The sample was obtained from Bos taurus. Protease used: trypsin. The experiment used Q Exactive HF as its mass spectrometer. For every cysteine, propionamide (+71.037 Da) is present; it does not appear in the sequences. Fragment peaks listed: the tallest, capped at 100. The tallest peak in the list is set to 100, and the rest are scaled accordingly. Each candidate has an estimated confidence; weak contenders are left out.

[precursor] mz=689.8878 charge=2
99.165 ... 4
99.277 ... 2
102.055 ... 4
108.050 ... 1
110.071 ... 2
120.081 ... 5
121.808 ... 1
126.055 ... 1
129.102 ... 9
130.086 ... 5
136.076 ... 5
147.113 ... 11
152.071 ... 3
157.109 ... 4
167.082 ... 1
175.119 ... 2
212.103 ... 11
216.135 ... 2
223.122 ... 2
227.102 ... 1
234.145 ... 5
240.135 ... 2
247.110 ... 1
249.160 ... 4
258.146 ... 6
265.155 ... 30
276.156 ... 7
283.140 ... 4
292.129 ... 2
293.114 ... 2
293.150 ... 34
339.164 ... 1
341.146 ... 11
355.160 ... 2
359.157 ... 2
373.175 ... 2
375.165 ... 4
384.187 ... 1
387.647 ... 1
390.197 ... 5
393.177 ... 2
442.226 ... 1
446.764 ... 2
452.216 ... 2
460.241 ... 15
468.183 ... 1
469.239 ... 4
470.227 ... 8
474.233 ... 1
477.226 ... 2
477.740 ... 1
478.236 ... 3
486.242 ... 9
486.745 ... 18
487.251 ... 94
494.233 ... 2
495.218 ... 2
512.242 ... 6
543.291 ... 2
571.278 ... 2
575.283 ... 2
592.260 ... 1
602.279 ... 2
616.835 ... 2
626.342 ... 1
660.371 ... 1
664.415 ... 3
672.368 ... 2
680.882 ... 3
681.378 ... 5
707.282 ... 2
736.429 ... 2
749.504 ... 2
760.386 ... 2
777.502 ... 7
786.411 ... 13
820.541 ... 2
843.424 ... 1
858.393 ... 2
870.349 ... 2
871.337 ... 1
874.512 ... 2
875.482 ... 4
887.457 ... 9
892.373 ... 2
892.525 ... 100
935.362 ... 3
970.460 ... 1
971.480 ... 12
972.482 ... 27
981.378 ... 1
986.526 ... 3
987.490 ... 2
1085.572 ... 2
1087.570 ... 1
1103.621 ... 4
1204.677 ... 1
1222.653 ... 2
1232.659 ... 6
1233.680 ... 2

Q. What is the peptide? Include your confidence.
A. RPPVTLLDPNEK (confidence 0.99)

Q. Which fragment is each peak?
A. 147.113 [y1]; 276.156 [y2]; 390.197 [y3]; 487.251 [y4]; 602.279 [y5]; 1222.653 [y11]; 664.415 [b6]; 777.502 [b7]; 892.525 [b8]; 446.764 [b8 2+]; 1103.621 [b10]; 1232.659 [b11]; 616.835 [b11 2+]; 129.102 [y1-H2O]; 130.086 [y1-NH3]; 258.146 [y2-H2O]; 373.175 [y3-NH3]; 469.239 [y4-H2O]; 470.227 [y4-NH3]; 874.512 [b8-H2O]; 749.504 [a7]; 680.882 [precursor-H2O 2+]; 681.378 [precursor-NH3 2+]; 212.103 [PN internal]; 341.146 [PNE internal]; 102.055 [Imm-E]

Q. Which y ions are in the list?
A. y1, y2, y3, y4, y5 and y11.

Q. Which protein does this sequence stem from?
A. NADH-cytochrome b5 reductase 1 (CYB5R1, Q3MHW9), residues 35 to 46.

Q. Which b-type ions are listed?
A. b6, b7, b8, b10 and b11.